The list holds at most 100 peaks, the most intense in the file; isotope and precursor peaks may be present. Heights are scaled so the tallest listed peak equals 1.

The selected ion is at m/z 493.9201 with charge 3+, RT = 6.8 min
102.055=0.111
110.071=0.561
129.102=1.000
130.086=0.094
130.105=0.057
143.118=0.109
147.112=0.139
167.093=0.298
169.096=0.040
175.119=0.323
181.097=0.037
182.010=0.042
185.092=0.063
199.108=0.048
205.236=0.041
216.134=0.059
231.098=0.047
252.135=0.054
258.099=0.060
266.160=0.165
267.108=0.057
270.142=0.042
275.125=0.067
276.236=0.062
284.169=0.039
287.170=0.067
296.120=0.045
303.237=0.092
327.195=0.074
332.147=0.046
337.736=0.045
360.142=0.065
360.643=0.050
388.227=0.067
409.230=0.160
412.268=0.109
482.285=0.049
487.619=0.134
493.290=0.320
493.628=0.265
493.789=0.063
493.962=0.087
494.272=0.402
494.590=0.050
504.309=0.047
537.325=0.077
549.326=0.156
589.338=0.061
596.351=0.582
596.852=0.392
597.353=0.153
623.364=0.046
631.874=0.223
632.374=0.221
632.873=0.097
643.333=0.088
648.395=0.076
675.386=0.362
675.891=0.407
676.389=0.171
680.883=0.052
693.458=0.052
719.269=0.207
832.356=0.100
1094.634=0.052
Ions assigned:
  147.11 y1 +K
  412.27 y3 +HK
  549.33 y4 +H
  648.40 y5 +V
  643.33 y10++
  332.15 b2 +[+57.0215]-HH
  231.10 b3++ +E
  719.27 b5 +EE
  360.14 b5++
  832.36 b6 +I
  129.10 y1-H2O
  130.09 y1-NH3
  167.09 a1
  102.06 immonium E
  110.07 immonium H
  130.11 y1-H2O 13C
  360.64 b5++ 13C
Best candidate: [+57.0215]-HHEEEIVHHKK, very low; alternatively H[+57.0215]HEEEIVHHKK, very low; alternatively HHEEE[+57.0215]IVHHKK, very low; alternatively HHE[+57.0215]EEIVHHKK, very low
Same sequence; the site is what is uncertain.
Observed mass: 1478.738 Da

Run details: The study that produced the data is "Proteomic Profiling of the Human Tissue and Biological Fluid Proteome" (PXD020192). The sample derives from Homo sapiens. Conditions of this sample: material: frontal cortex; clinical group: normal. Enzymatic digestion was performed using trypsin. Spectra were recorded on Q Exactive HF using HCD fragmentation.